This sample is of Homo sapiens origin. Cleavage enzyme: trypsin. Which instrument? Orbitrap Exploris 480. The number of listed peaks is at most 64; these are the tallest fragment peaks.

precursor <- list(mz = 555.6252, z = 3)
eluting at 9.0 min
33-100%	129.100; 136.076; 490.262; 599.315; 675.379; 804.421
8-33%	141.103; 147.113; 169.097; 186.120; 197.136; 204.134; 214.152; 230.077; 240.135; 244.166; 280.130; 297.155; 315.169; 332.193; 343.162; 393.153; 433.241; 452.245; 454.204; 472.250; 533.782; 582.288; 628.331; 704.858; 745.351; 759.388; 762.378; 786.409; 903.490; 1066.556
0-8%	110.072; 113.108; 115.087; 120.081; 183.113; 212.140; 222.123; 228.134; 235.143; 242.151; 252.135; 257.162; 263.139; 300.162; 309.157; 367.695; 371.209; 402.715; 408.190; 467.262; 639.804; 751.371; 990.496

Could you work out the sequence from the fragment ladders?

A precursor at m/z 555.6252 with charge 3+ means a neutral mass of 1663.854 Da.

The y series is read from the C-terminus and starts from water plus a proton (19.018):
y1 147.113: +128.095 = K
y2 204.134: +57.021 = G
y3 332.193: +128.059 = Q
y4 433.241: +101.048 = T
y5 490.262: +57.021 = G
y6 675.379: +185.117 = K(+57.02)
y7 804.421: +129.042 = E
y8 903.490: +99.069 = V
y9 1066.556: +163.066 = Y
The last y ion falls 598.31 short of MH+, which corresponds to a stretch of undetermined residues

Reading the b ions from the N-terminus, with a proton (1.007) as the start:
b2 257.162: +256.155 = a gap that may be K + Q (this step gives no order)
b? 599.315: +342.153 = a stretch of undetermined residues
b? 762.378: +163.063 = Y
b? 990.496: +228.118 = a gap that may be D + L/I, or E + V (this step gives no order)

Putting the steps together: [gap 256.155][gap 342.153]YVEK(cam)GTQGK. This is not a full sequence.

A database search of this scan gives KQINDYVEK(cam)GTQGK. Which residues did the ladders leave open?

256.155: KQ, 256.154 by calculation
342.153: IND, 342.154 by calculation
The whole peptide comes to 1663.853 Da, against 1663.854 measured.

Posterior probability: 90%
Ions assigned:
imm Y: 136.076
y7: 804.421
b5: 599.315
y5: 490.262
y6: 675.379
y2: 204.134
y8: 903.490
b6: 762.378
y7-18: 786.409
b2-17: 240.135
b5-17: 582.288
y3-17: 315.169
y1: 147.113
y9^2+: 533.782
y5-18: 472.250
y9: 1066.556
IND internal: 343.162
ND internal: 230.077
b6-17: 745.351
y8^2+: 452.245
y12^2+: 704.858
y3: 332.193
y4: 433.241
b13-17^2+: 751.371
YV-28 internal: 235.143
IN internal: 228.134
b2: 257.162
b8: 990.496
QI internal: 242.151
b4-17: 467.262
y7^2+: 402.715
y11-17^2+: 639.804
b5^2+: 300.162
YV internal: 263.139